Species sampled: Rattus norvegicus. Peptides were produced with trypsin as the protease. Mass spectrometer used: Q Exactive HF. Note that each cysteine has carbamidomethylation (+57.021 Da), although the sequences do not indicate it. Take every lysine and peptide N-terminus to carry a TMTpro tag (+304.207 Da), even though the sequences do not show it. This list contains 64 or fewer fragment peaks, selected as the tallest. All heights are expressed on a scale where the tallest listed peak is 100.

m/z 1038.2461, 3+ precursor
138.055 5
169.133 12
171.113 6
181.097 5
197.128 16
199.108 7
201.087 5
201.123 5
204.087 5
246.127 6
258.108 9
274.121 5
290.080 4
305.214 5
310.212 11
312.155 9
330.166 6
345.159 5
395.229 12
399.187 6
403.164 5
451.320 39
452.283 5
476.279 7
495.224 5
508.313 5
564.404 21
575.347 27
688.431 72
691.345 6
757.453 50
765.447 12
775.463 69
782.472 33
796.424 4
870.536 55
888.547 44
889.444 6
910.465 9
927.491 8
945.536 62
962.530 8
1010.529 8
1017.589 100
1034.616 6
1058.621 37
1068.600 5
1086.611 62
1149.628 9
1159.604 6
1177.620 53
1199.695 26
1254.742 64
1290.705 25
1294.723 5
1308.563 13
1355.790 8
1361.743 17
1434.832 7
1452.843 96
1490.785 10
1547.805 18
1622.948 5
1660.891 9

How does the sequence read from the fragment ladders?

The precursor m/z of 1038.2461 at charge 3+ translates to a neutral mass of 3111.716 Da.

The y ions, taken from the C-terminus, build up from water plus a proton (19.018):
y1 451.320: +432.302 = K(+304.21)
y2 564.404: +113.084 = L/I
y? 782.472: +218.068 = maybe A + M(+15.99), or M + S; order not shown
y? 945.536: +163.064 = Y
y? 1058.621: +113.085 = L/I
y? 1254.742: +196.121 = maybe P + V; order not shown
y? 1355.790: +101.048 = T
y? 1452.843: +97.053 = P
y? 1622.948: +170.105 = maybe A + V, or G + L/I; order not shown
Final y -> MH+: 1489.78 = an unread stretch

b series, N-terminal residue first, counted from a proton (1.007):
b2 476.279: +475.272 = maybe G + N, after taking off the terminal +304.21; order not shown
b3 575.347: +99.068 = V
b4 688.431: +113.084 = L/I
b5 775.463: +87.032 = S
b6 888.547: +113.084 = L/I
b7 1017.589: +129.042 = E
b8 1177.620: +160.031 = C(+57.02)
b9 1290.705: +113.085 = L/I
b10 1361.743: +71.038 = A
b11 1490.785: +129.042 = E
b12 1547.805: +57.020 = G
b13 1660.891: +113.086 = L/I

Result: (475.272 Da)VLSLECLAEGLPT(196.121 Da)LY(218.068 Da)LK, incomplete where a mass is shown. I and L are not distinguished.

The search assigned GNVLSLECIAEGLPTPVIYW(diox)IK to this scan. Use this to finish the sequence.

(tmtpro)-GN weighs 475.272, for the gap of 475.272.
PV weighs 196.121, for the gap of 196.121.
W(diox) weighs 218.069, for the gap of 218.068.
Total: 3111.718 Da calculated, 3111.716 Da from the precursor.

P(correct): 0.90
Ion assignments: 1017.589 -> b7; 1452.843 -> y9; 688.431 -> b4; 775.463 -> b5; 1254.742 -> y7; 945.536 -> y4; 870.536 -> b6-18; 1177.620 -> b8; 757.453 -> b5-18; 888.547 -> b6; 451.320 -> y1; 1058.621 -> y5; 782.472 -> y3; 575.347 -> b3; 1290.705 -> b9; 564.404 -> y2; 1547.805 -> b12; 1361.743 -> b10; 197.128 -> internal PV; 765.447 -> y3-17; 169.133 -> internal PV-28; 395.229 -> internal PTPV; 310.212 -> internal PVI; 1490.785 -> b11; 1660.891 -> b13; 1149.628 -> a8; 258.108 -> internal AEG; 312.155 -> internal SLE-18; 1355.790 -> y8; 476.279 -> b2; 1434.832 -> y9-18; 199.108 -> internal PT; 691.345 -> internal PVIYW(diox); 246.127 -> internal CI-28; 171.113 -> internal GL; 1159.604 -> b8-18; 330.166 -> internal SLE; 403.164 -> internal LEC; 1622.948 -> y11; 274.121 -> internal CI; 181.097 -> internal PT-18; 201.087 -> internal AE; 495.224 -> internal IYW(diox); 345.159 -> internal CIA; 201.123 -> internal LS; 508.313 -> internal PTPVI; 305.214 -> whole tag; 290.080 -> internal EC